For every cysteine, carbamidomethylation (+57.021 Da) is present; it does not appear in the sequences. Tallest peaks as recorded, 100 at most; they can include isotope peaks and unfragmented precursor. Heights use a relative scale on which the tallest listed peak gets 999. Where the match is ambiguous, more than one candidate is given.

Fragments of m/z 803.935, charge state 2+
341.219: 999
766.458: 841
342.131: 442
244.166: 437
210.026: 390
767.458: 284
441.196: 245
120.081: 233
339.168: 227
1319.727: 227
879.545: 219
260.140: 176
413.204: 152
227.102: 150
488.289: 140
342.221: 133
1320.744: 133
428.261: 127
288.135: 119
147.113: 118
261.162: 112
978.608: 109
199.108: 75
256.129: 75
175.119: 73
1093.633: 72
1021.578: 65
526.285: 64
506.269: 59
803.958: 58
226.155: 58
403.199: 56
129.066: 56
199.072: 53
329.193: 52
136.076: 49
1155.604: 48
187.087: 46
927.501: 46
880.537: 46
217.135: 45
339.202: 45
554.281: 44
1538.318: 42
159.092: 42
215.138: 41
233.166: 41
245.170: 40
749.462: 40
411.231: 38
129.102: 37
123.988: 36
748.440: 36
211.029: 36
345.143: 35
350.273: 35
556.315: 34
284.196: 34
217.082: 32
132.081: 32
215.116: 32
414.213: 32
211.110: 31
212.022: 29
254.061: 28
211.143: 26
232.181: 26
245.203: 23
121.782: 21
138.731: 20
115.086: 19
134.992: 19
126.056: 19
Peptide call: TWPEDVLPLQPVGR 0.99
Mods: none
Calculated mass: 1605.8515 Da
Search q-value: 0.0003
Order not fixed by the main ion series: T1-W2, P3-E4, P8-L9, P11-G13
Assigned peaks:
y1+: 175.12
y4+: 428.26
y5+: 556.32
y7+: 766.46
y8+: 879.55
y9+: 978.61
y10+: 1093.63
y12+: 1319.73
b2+: 288.14
y2-NH3+: 215.12
y4-NH3+: 411.23
a2+: 260.14
internal-PLQ: 339.20
internal-PED: 342.13
internal-PEDV: 441.20
internal-PEDVL: 554.28
imm W: 159.09
y7+ M+1: 767.46

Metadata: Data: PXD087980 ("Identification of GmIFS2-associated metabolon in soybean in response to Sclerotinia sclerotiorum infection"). The sample comes from Glycine max. Peptides were generated by digestion with trypsin. Mass spectrometer used: Q Exactive.